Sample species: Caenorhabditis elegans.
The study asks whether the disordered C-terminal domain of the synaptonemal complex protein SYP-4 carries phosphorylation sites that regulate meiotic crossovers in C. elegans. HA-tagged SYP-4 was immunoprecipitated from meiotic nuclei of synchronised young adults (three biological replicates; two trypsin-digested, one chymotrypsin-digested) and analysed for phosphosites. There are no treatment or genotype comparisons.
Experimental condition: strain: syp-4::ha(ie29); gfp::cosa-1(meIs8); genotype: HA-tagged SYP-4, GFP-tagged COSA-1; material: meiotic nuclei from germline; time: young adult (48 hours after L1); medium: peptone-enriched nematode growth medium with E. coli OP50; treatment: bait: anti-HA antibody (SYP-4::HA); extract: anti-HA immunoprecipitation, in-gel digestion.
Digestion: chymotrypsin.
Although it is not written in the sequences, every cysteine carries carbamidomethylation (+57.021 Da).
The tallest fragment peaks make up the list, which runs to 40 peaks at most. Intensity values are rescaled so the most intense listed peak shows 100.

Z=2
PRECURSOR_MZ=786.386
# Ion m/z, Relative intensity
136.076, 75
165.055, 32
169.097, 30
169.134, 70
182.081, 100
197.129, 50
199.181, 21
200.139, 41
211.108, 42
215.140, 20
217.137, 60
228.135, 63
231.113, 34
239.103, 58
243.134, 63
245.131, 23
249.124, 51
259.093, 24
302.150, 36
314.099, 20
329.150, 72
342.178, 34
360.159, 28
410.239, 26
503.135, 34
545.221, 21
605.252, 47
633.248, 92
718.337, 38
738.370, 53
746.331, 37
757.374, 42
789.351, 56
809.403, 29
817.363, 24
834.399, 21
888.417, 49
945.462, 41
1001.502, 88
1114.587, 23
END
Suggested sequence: IMDADKDVLIEFY (99%)
Molecular formula: C72H110N14O23S
Explained intensity: 32%
Protein match: Protein disulfide-isomerase (pdi-3, G5ED07)
Organism: Caenorhabditis elegans
Precursor neutral mass: 1570.757 Da
Residues the ladder does not order: I1-M2, A4-D7
Identified fragments: 136.076 is imm. Y; 182.081 is y1; 217.137 is a2; 245.131 is b2; 329.150 is y2; 360.159 is b3; 789.351 is b7; 888.417 is b8; 1001.502 is b9; 1114.587 is b10